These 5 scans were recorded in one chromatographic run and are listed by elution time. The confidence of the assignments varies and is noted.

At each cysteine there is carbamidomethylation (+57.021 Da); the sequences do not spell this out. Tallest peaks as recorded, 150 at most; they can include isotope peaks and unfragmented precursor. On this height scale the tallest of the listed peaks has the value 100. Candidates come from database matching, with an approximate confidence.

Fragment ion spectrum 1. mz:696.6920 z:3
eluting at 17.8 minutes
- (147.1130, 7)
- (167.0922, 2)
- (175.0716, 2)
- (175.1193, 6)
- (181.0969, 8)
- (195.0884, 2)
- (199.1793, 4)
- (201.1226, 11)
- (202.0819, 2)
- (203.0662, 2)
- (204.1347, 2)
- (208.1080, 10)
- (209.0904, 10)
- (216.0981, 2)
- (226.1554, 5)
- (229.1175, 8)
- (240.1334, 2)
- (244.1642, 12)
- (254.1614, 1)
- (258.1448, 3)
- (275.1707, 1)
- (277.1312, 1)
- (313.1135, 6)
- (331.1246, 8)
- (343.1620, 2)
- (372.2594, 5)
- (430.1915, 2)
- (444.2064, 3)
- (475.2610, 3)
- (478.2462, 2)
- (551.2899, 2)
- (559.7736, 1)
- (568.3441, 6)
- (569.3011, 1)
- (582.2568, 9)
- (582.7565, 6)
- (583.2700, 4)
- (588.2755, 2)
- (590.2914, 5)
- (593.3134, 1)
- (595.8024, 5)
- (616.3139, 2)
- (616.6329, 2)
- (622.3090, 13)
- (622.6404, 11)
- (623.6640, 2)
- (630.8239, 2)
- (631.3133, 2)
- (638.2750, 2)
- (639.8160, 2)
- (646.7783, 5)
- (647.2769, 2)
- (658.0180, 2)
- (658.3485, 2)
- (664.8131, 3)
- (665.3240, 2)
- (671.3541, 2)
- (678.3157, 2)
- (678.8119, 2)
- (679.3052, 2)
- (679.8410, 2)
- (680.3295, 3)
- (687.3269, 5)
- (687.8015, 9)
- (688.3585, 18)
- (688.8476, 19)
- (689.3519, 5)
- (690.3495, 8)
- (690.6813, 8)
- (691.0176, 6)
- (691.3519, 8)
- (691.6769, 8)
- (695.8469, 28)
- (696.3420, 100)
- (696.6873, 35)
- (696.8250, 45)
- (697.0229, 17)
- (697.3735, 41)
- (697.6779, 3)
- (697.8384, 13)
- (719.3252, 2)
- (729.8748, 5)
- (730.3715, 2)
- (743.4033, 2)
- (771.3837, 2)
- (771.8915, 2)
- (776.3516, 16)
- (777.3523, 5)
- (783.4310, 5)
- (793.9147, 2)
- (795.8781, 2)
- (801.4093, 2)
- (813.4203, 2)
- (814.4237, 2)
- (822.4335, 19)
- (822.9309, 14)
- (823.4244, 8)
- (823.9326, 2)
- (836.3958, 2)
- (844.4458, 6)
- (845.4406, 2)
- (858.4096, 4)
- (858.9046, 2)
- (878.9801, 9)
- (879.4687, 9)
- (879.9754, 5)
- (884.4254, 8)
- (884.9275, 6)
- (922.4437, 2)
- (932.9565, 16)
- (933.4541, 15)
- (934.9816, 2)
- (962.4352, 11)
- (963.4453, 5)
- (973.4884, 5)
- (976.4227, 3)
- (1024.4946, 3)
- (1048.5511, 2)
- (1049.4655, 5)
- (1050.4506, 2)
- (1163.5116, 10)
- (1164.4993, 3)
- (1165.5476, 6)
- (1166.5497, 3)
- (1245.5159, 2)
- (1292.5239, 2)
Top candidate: DSQIGKVEEKETQQDKPK via the M+1 peak
How sure: 99%
Annotated peaks:
- 147.1130: y1
- 175.0716: a2
- 203.0662: b2
- 226.1554: y2-H2O
- 244.1642: y2
- 313.1135: b3-H2O
- 331.1246: b3
- 372.2594: y3
- 444.2064: b4
- 478.2462: y8-H2O^2+
- 551.2899: y9^2+
- 622.3090: b11^2+
- 658.0180: y17^3+
- 658.3485: y17^3+ M+1
- 680.3295: y11^2+
- 690.3495: parent-H2O^3+
- 690.6813: parent-H2O^3+ M+1
- 691.0176: parent-H2O^3+ M+2
- 691.3519: parent-H2O^3+ M+3
- 729.8748: y12^2+
- 730.3715: y12^2+ M+1
- 743.4033: y6
- 793.9147: y13^2+
- 813.4203: y14-H2O^2+
- 822.4335: y14^2+
- 822.9309: y14^2+ M+1
- 844.4458: y7
- 858.4096: b15^2+
- 858.9046: b15^2+ M+1
- 878.9801: y15^2+
- 922.4437: b16^2+
- 973.4884: y8

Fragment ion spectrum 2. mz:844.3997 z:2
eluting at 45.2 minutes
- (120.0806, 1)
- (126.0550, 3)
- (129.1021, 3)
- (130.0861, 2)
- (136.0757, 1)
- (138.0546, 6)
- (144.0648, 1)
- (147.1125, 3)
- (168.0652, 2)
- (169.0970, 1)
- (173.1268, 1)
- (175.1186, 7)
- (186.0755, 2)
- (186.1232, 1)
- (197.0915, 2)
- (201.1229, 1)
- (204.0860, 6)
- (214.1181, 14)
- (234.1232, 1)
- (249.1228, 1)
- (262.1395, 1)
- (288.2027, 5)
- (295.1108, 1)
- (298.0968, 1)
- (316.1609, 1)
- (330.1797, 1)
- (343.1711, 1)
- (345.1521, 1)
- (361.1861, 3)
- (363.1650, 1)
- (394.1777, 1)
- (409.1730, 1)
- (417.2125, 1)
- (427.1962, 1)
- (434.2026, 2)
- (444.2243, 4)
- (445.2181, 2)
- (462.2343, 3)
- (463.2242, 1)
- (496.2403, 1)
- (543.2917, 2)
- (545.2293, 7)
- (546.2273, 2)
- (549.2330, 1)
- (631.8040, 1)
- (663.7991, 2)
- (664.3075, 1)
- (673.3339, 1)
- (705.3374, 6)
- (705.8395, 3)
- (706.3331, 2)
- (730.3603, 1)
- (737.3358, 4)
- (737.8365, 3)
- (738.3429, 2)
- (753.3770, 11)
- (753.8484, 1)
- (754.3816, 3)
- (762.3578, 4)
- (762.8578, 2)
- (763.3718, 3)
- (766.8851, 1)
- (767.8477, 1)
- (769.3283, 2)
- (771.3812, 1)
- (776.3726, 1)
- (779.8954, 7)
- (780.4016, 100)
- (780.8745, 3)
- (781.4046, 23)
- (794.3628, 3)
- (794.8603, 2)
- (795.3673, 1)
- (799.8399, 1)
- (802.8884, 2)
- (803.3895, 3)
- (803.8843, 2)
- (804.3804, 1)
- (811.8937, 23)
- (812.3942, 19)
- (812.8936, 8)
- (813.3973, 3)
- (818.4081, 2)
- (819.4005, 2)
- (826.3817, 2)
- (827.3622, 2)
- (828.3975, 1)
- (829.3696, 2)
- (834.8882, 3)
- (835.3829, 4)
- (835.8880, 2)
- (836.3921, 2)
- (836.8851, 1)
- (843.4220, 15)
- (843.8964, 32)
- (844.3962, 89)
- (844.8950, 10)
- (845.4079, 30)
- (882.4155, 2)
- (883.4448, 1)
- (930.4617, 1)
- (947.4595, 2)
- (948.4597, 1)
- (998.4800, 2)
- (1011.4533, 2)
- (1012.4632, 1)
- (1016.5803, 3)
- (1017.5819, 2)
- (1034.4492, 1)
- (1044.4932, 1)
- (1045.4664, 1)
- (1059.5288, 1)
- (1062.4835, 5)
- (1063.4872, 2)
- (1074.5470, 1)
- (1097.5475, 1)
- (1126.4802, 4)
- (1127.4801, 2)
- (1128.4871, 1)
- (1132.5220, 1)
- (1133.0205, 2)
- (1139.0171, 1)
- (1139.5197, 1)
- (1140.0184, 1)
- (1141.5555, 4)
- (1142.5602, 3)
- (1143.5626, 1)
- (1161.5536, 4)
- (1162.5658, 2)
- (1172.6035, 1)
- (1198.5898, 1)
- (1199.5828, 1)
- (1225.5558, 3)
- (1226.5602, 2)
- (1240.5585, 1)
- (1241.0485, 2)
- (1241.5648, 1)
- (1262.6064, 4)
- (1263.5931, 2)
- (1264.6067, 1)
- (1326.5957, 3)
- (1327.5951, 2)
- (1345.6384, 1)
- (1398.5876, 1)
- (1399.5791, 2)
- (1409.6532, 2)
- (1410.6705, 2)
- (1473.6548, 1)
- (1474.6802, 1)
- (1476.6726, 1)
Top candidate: RADSDPNAPPFDDLR via the M+2 peak
How sure: 35%
Annotated peaks:
- 120.0806: immonium F
- 175.1186: y1
- 288.2027: y2
- 343.1711: b3
- 545.2293: b5
- 546.2273: b5 M+1
- 663.7991: y12-NH3^2+
- 827.3622: b8
- 834.8882: parent-NH3^2+
- 835.3829: parent-NH3^2+ M+1
- 835.8880: parent-NH3^2+ M+2
- 836.3921: parent-NH3^2+ M+3
- 930.4617: y8
- 1141.5555: y10
- 1142.5602: y10 M+1
- 1143.5626: y10 M+2
- 1326.5957: y12-NH3
- 1327.5951: y12-NH3 M+1
- 1398.5876: b13
- 1399.5791: b13 M+1

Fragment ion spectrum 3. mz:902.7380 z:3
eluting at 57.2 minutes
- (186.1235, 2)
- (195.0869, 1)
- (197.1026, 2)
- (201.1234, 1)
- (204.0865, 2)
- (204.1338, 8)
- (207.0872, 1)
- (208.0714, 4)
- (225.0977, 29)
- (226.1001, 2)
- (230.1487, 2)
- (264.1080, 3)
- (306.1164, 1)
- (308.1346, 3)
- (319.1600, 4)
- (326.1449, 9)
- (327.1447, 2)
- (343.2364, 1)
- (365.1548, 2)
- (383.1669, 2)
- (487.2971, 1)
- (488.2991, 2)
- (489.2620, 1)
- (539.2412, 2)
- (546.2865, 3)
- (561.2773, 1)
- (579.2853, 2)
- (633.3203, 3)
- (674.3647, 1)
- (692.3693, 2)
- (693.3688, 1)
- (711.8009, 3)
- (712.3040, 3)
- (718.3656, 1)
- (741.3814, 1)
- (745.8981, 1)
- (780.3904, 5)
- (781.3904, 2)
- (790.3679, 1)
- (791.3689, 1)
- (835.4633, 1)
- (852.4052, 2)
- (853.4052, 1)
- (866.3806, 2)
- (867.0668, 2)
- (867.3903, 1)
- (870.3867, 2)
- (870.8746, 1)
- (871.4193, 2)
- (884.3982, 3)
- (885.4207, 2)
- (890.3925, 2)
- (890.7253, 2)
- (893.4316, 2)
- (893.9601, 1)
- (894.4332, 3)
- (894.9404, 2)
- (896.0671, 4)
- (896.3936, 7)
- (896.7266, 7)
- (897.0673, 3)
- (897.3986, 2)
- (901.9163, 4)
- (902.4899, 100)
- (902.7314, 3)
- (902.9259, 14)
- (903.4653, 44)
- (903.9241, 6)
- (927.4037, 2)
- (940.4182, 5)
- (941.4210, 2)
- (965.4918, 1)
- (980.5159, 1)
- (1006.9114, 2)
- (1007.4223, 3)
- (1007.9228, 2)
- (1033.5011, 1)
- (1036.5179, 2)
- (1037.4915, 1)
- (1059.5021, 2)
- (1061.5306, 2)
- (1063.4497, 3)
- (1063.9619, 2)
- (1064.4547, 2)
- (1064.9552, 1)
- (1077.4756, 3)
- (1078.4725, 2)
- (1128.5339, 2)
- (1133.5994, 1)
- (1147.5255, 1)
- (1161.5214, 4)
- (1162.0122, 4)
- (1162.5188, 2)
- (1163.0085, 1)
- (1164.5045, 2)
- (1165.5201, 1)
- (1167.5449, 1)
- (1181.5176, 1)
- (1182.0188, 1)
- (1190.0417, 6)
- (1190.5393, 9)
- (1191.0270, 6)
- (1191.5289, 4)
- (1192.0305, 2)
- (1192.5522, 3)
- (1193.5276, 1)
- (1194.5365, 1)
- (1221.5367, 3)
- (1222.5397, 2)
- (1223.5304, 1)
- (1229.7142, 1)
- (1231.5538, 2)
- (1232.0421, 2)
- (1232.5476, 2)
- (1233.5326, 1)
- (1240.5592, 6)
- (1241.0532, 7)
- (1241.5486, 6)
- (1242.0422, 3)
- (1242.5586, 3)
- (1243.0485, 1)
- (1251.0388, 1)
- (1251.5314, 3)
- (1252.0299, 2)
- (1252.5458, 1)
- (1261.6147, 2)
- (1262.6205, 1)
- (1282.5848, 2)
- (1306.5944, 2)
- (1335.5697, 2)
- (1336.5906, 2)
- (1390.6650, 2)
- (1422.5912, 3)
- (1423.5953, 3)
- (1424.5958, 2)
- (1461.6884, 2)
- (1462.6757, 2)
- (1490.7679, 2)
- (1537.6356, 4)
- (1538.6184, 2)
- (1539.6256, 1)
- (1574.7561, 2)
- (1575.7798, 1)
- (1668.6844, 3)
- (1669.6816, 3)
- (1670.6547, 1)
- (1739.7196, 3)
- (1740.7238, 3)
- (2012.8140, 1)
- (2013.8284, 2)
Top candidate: SHTGPVLCLAMDSNGSHCFSGGLDGK via the M+2 peak
How sure: 99%
Annotated peaks:
- 186.1235: y2-H2O
- 197.1026: a2
- 204.1338: y2
- 207.0872: b2-H2O
- 225.0977: b2
- 226.1001: b2 M+1
- 308.1346: b3-H2O
- 319.1600: y3
- 326.1449: b3
- 327.1447: b3 M+1
- 365.1548: b4-H2O
- 383.1669: b4
- 489.2620: y5
- 539.2412: y10^2+
- 546.2865: y6
- 561.2773: b6-H2O
- 579.2853: b6
- 633.3203: y7
- 674.3647: b7-H2O
- 692.3693: b7
- 693.3688: b7 M+1
- 711.8009: y14^2+
- 712.3040: y14^2+ M+1
- 780.3904: y8
- 781.3904: y8 M+1
- 852.4052: b8
- 853.4052: b8 M+1
- 896.0671: parent-H2O^3+
- 896.3936: parent-H2O^3+ M+1
- 896.7266: parent-H2O^3+ M+2
- 897.0673: parent-H2O^3+ M+3
- 940.4182: y9
- 941.4210: y9 M+1
- 965.4918: b9
- 1006.9114: y19^2+
- 1036.5179: b10
- 1063.4497: y20^2+
- 1077.4756: y10
- 1078.4725: y10 M+1
- 1161.5214: y22^2+
- 1164.5045: y11
- 1167.5449: b11
- 1181.5176: y23-NH3^2+
- 1182.0188: y23-NH3^2+ M+1
- 1190.0417: y23^2+
- 1190.5393: y23^2+ M+1
- 1193.5276: b23^2+
- 1221.5367: y12
- 1222.5397: y12 M+1
- 1231.5538: y24-H2O^2+
- 1240.5592: y24^2+
- 1241.0532: y24^2+ M+1
- 1241.5486: y24^2+ M+2
- 1242.0422: y24^2+ M+3
- 1251.0388: b24^2+
- 1251.5314: b24^2+ M+1
- 1252.0299: b24^2+ M+2
- 1282.5848: b12
- 1335.5697: y13
- 1422.5912: y14
- 1423.5953: y14 M+1
- 1424.5958: y14 M+2
- 1537.6356: y15
- 1668.6844: y16
- 1669.6816: y16 M+1
- 1739.7196: y17
- 1740.7238: y17 M+1
- 2012.8140: y19
- 2013.8284: y19 M+1

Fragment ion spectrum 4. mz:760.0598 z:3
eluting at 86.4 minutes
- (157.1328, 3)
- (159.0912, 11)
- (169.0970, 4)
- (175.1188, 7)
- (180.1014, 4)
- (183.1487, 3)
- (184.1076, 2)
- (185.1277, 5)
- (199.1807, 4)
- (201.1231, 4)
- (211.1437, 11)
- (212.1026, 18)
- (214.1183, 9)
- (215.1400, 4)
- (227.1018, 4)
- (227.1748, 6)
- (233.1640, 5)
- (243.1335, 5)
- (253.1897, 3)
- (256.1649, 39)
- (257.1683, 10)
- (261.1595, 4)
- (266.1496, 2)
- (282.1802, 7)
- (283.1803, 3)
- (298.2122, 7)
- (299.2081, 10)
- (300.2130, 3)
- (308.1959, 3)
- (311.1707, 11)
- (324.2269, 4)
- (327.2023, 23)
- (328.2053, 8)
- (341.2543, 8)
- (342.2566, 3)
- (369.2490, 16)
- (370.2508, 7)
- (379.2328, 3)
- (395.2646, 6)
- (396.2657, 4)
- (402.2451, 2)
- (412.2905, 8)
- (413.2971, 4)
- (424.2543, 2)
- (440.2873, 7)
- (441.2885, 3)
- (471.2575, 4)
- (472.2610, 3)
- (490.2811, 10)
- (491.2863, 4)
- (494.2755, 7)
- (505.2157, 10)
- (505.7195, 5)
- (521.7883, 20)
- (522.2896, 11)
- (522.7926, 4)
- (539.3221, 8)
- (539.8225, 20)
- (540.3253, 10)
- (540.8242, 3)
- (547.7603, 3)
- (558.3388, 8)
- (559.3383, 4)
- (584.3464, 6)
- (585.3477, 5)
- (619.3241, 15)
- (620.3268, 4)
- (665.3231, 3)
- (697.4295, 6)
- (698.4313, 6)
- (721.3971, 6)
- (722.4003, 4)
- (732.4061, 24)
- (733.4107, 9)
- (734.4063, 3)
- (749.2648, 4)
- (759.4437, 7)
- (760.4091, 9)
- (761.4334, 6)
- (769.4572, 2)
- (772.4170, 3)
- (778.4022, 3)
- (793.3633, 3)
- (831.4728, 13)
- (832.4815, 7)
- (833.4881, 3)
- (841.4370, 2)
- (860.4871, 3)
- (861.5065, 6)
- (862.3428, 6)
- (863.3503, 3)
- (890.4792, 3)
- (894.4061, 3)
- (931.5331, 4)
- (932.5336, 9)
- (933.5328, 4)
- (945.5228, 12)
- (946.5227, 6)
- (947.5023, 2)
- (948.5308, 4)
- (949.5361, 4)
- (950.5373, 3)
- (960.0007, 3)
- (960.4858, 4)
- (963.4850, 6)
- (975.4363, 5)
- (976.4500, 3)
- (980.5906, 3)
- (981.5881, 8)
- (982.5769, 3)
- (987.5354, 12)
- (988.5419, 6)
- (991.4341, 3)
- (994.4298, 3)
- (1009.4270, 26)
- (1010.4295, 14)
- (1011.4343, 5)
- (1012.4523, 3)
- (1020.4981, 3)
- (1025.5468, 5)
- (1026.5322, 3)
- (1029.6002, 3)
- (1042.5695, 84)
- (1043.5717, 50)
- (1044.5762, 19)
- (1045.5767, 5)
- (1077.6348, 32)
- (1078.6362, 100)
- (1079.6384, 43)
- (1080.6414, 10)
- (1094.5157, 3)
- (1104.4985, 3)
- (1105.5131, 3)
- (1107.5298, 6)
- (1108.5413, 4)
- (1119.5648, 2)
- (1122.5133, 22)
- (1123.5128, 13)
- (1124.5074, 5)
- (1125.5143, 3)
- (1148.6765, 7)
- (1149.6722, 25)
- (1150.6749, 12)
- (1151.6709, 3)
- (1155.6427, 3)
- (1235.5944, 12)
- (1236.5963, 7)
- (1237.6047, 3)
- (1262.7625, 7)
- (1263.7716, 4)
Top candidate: FLKDCETDIIPNVLEAMIR via the M+1 peak
How sure: 99%
Annotated peaks:
- 175.1188: y1
- 233.1640: a2
- 261.1595: b2
- 311.1707: internal PNV
- 324.2269: internal IIP
- 327.2023: internal NVL
- 328.2053: internal NVL M+1
- 424.2543: internal IPNV
- 490.2811: y4
- 491.2863: y4 M+1
- 505.2157: b8^2+
- 505.7195: b8^2+ M+1
- 521.7883: y9^2+
- 522.2896: y9^2+ M+1
- 522.7926: y9^2+ M+2
- 619.3241: y5
- 620.3268: y5 M+1
- 732.4061: y6
- 733.4107: y6 M+1
- 793.3633: b6
- 831.4728: y7
- 832.4815: y7 M+1
- 833.4881: y7 M+2
- 894.4061: b7
- 945.5228: y8
- 946.5227: y8 M+1
- 1009.4270: b8
- 1010.4295: b8 M+1
- 1011.4343: b8 M+2
- 1025.5468: y9-NH3
- 1042.5695: y9
- 1043.5717: y9 M+1
- 1044.5762: y9 M+2
- 1045.5767: y9 M+3
- 1094.5157: a9
- 1104.4985: b9-H2O
- 1122.5133: b9
- 1123.5128: b9 M+1
- 1124.5074: b9 M+2
- 1125.5143: b9 M+3
- 1155.6427: y10
- 1235.5944: b10
- 1236.5963: b10 M+1
- 1237.6047: b10 M+2

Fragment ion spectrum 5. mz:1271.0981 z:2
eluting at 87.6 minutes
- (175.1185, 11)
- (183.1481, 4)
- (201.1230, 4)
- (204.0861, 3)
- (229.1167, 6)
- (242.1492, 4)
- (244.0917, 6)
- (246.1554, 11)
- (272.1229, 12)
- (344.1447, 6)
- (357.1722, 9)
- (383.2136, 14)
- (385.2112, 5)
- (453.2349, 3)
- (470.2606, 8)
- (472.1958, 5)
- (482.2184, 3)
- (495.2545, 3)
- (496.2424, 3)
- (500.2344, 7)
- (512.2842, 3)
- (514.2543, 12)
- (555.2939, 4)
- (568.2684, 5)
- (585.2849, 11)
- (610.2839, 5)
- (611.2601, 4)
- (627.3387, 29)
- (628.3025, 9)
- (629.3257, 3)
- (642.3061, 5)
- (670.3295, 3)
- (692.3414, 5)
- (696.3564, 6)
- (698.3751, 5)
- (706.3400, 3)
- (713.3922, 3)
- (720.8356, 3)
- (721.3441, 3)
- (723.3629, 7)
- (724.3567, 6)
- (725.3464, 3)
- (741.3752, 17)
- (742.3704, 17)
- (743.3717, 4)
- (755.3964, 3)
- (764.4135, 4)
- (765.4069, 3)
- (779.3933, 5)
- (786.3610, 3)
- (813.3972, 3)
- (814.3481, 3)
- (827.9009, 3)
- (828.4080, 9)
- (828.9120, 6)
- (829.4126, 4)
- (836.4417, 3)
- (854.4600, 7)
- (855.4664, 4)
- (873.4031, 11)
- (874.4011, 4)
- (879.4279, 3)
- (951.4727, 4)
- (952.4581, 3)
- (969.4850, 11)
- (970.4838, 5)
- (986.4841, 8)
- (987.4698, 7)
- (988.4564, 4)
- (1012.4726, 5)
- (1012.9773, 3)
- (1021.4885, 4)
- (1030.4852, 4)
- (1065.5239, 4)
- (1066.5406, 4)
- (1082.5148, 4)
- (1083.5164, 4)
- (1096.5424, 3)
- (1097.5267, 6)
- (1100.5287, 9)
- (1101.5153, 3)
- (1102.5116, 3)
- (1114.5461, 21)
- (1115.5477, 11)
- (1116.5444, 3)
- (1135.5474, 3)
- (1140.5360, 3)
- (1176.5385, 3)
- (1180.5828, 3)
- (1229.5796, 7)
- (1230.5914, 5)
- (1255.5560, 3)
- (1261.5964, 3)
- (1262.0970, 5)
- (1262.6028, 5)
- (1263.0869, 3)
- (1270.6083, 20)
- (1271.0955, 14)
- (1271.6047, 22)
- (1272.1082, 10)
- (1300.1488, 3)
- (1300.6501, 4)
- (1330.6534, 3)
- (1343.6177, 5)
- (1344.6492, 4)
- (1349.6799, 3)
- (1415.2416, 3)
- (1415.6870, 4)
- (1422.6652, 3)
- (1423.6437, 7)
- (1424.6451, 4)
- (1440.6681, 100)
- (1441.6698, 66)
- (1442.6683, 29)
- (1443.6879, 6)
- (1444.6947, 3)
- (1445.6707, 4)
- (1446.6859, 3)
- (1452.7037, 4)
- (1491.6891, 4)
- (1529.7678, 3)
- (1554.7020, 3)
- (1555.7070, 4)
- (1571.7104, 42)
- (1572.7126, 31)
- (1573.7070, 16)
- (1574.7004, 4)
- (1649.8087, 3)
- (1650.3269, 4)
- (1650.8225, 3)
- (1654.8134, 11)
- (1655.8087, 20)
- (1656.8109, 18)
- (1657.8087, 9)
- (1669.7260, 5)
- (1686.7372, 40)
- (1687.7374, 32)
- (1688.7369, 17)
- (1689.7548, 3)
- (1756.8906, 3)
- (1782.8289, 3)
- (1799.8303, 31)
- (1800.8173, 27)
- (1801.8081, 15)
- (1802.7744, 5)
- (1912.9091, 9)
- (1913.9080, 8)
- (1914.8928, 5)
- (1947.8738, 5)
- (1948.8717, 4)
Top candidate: GVDLDQLLDMPNDQLMDLMHAR via the M+1 peak
How sure: 99%
Annotated peaks:
- 175.1185: y1
- 201.1230: internal DL-CO
- 229.1167: internal DL
- 242.1492: internal QL
- 244.0917: internal DQ
- 246.1554: y2
- 272.1229: b3
- 344.1447: internal DLD
- 383.2136: y3
- 385.2112: b4
- 470.2606: internal LDQL
- 482.2184: b5-H2O
- 496.2424: y4-H2O
- 500.2344: b5
- 514.2543: y4
- 568.2684: internal PNDQL
- 610.2839: b6-H2O
- 611.2601: b6-NH3
- 627.3387: y5
- 720.8356: y12^2+
- 721.3441: y12^2+ M+1
- 723.3629: b7-H2O
- 724.3567: b7-NH3
- 725.3464: y6-NH3
- 741.3752: b7
- 786.3610: y13^2+
- 836.4417: b8-H2O
- 854.4600: b8
- 855.4664: b8 M+1
- 873.4031: y7
- 874.4011: y7 M+1
- 951.4727: b9-H2O
- 952.4581: b9-NH3
- 969.4850: b9
- 970.4838: b9 M+1
- 986.4841: y8
- 1012.4726: y17-NH3^2+
- 1012.9773: y17-NH3^2+ M+1
- 1082.5148: b10-H2O
- 1083.5164: b10-H2O M+1
- 1096.5424: y9-H2O
- 1097.5267: y9-NH3
- 1100.5287: b10
- 1114.5461: y9
- 1115.5477: y9 M+1
- 1116.5444: y9 M+2
- 1229.5796: y10
- 1230.5914: y10 M+1
- 1261.5964: parent-H2O^2+
- 1262.0970: parent-H2O^2+ M+1
- 1262.6028: parent-H2O^2+ M+2
- 1343.6177: y11
- 1422.6652: y12-H2O
- 1423.6437: y12-NH3
- 1424.6451: y12-NH3 M+1
- 1440.6681: y12
- 1441.6698: y12 M+1
- 1442.6683: y12 M+2
- 1554.7020: b14
- 1555.7070: b14 M+1
- 1571.7104: y13
- 1572.7126: y13 M+1
- 1573.7070: y13 M+2
- 1574.7004: y13 M+3
- 1669.7260: y14-NH3
- 1686.7372: y14
- 1687.7374: y14 M+1
- 1688.7369: y14 M+2
- 1689.7548: y14 M+3
- 1799.8303: y15
- 1912.9091: y16
- 1913.9080: y16 M+1

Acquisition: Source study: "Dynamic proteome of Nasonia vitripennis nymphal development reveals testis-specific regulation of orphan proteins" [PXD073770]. Taxonomy: Nasonia vitripennis. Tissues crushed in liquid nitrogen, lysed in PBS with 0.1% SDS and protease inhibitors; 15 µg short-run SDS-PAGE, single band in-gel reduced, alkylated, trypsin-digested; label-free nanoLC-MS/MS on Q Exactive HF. Protease for the digest: trypsin. The mass spectrometer was Q Exactive HF.